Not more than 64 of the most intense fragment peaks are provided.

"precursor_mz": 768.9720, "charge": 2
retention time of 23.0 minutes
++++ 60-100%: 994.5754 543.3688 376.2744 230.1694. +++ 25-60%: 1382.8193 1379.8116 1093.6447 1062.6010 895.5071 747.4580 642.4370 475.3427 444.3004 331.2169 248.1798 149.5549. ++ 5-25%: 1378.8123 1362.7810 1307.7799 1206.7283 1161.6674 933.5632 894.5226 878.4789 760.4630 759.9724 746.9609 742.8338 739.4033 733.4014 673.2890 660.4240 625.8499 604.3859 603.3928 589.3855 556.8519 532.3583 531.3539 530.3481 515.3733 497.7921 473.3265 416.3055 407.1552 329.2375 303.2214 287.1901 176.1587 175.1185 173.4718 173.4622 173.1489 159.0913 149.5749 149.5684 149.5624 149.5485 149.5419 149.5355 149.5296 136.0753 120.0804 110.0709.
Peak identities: 376.27 -> y1 +K[TMT6plex]; 475.34 -> y2 +V; 604.39 -> y3 +E; 895.51 -> y5 +QY; 994.58 -> y6 +V; 497.79 -> y6 2+; 1093.64 -> y7 +V; 1206.73 -> y8 +L; 331.22 -> b1 +[TMT6plex]-T; 444.30 -> b2 +L; 543.37 -> b3 +V; 642.44 -> b4 +V; 933.56 -> b6 +QY; 1062.60 -> b7 +E; 1161.67 -> b8 +V; 878.48 -> y5-NH3; 303.22 -> a1; 416.31 -> a2; 515.37 -> a3; 759.97 -> prec-H2O 2+; 760.46 -> prec-NH3 2+; 136.08 -> immonium Y; 230.17 -> cleaved tag
Possible identities:
1. [TMT6plex]-TLVVQYEVK[TMT6plex]	0.99
Calculated monoisotopic mass: 1535.9329 Da | Precursor error: -2.2 ppm | Bond coverage: 7 of 8 | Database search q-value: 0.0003 | Organism: Chaetomium thermophilum | Observed mass: 1535.929 Da | Residues whose order the peaks leave open: Q5-Y6

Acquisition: The sample analysed here came from Thermochaetoides thermophila. Sample conditions: strain: CGMCC 3.17990; material: mycelium; medium: CCM medium; time: 3 days growth; temperature: 30, 50 and 55 °C mixed in one TMT set; fraction: 12. Proteins were subjected to digestion with trypsin. These are HCD spectra acquired on Q Exactive Plus.